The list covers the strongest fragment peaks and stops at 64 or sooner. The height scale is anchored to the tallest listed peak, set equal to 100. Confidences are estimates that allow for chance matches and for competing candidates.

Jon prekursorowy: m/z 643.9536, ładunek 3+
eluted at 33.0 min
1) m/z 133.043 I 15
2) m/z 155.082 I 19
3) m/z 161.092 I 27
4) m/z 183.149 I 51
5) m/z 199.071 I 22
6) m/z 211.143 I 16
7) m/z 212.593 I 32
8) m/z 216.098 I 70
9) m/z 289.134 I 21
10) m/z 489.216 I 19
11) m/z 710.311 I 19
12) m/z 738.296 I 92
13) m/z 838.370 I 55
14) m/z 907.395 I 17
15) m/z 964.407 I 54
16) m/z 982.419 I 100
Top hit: SQLDHEGASGPIC[+57.0215]KEC[+57.0215]AA
Probability correct: 90%
Modified residues: carbamidomethylation on C13 and carbamidomethylation on C16 | Formula: C77H124N24O30S2 | Neutral mass: 1928.839 Da
Peak annotations: 133.043 (immonium C(cam)) | 155.082 (internal-GP) | 161.092 (y2) | 183.149 (internal-PI-CO) | 199.071 (b2-NH3) | 211.143 (internal-PI) | 216.098 (b2) | 289.134 (internal-C[+57.0215]K) | 489.216 (internal-KEC[+57.0215]A) | 710.311 (b6) | 738.296 (y6) | 838.370 (b8) | 907.395 (b9-H2O) | 964.407 (b10-H2O) | 982.419 (b10)

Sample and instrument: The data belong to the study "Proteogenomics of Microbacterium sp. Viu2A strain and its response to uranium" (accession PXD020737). Origin (species): Microbacterium sp. Shotgun proteomics of the bacterium Microbacterium sp. Viu2A exposed to 10 µM uranyl nitrate versus an unexposed control. Cells were sampled 30 min, 4 h and 24 h after exposure, and proteins were identified against a database derived from the strain's complete genome. Sample conditions: strain: Viu2A. The digesting enzyme was trypsin. These spectra were measured on Q Exactive HF.